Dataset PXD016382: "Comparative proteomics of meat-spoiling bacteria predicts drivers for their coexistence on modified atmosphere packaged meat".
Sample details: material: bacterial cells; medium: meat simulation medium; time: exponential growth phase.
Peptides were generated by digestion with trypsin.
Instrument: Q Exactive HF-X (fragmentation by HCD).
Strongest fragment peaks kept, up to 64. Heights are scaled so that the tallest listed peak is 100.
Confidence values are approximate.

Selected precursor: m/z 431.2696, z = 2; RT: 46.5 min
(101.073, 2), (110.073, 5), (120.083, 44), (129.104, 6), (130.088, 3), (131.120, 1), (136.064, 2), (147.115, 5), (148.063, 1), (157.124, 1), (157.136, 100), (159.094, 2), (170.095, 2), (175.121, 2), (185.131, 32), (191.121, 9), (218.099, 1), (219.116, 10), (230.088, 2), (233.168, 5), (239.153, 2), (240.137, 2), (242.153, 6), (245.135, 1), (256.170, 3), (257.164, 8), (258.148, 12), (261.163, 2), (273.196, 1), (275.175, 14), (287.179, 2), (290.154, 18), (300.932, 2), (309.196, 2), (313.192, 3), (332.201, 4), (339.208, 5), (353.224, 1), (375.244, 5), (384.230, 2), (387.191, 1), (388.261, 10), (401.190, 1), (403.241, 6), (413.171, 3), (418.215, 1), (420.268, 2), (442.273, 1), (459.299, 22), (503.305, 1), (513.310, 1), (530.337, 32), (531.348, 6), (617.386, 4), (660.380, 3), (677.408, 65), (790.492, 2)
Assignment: ALFAALQK (0.99)
Mods: none; Theoretical neutral mass: 860.5120 Da; Share of listed intensity explained: 89%; Bond coverage: 7 of 7; Protein: Bifunctional protein GlmU (glmU, A0A1D2LGS4); Organism: Brochothrix thermosphacta; Observed mass: 860.525 Da
Peak identities:
  101.07 immonium Q
  120.08 immonium F
  129.10 y1-H2O
  130.09 y1-NH3
  147.12 y1
  157.14 a2
  185.13 b2
  191.12 int. FA-CO
  219.12 int. FA
  233.17 int. LF-CO
  242.15 int. LQ
  256.17 int. AAL
  257.16 y2-H2O
  258.15 y2-NH3
  261.16 int. LF
  275.18 y2
  290.15 int. FAA
  313.19 int. ALQ
  332.20 b3
  339.21 y6 2+
  375.24 a4
  384.23 int. AALQ
  388.26 y3
  403.24 b4
  442.27 y4-NH3
  459.30 y4
  513.31 y5-NH3
  530.34 y5
  660.38 y6-NH3
  677.41 y6
  790.49 y7